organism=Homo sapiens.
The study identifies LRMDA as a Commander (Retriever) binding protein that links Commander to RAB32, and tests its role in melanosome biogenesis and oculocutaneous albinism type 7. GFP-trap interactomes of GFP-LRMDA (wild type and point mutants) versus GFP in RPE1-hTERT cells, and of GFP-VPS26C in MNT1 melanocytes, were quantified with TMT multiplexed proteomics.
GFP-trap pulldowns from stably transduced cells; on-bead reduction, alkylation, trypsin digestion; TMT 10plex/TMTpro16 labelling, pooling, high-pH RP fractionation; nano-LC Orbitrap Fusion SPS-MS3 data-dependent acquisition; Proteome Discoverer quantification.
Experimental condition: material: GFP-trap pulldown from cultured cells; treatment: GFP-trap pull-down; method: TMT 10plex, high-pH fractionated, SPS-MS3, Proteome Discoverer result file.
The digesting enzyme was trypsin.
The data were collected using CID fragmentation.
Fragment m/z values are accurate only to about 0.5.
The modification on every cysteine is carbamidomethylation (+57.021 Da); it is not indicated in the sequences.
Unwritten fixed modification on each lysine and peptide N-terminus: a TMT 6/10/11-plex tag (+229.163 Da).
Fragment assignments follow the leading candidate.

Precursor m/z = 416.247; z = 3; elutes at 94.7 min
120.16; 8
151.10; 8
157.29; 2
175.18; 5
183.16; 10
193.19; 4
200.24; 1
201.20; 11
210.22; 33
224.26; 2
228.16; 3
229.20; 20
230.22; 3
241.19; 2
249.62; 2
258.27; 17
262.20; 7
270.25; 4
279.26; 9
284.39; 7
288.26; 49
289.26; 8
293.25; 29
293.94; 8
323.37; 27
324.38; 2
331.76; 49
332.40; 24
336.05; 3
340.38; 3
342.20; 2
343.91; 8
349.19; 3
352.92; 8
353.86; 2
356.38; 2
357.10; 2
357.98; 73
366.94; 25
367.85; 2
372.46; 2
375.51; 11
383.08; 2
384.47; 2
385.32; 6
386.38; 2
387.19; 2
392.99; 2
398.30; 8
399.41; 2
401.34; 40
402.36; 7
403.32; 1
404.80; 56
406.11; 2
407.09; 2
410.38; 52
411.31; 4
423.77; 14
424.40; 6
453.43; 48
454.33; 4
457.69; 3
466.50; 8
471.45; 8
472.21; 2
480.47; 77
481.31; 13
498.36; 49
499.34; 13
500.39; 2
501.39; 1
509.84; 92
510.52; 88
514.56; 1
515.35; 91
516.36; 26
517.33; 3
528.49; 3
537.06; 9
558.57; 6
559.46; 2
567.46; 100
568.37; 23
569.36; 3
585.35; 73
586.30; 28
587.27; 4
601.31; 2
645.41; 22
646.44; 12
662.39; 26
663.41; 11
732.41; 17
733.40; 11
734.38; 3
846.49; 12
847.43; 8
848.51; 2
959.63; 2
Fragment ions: 175.18 [y1], 210.22 [y3^2], 846.49 [y7], 423.77 [y7^2], 480.47 [y8^2], 401.34 [b2], 357.98 [b5^2], 471.45 [b7^2], 537.06 [b8^2], 288.26 [y2-18], 410.38 [prec-18^3], 402.36 [b2 13C], 847.43 [y7 13C]
Ranked matches:
  GNGTRLIMR (0.98)
Mods: only the fixed ones
Intensity explained: 24%
Cleavages seen: 6 of 8
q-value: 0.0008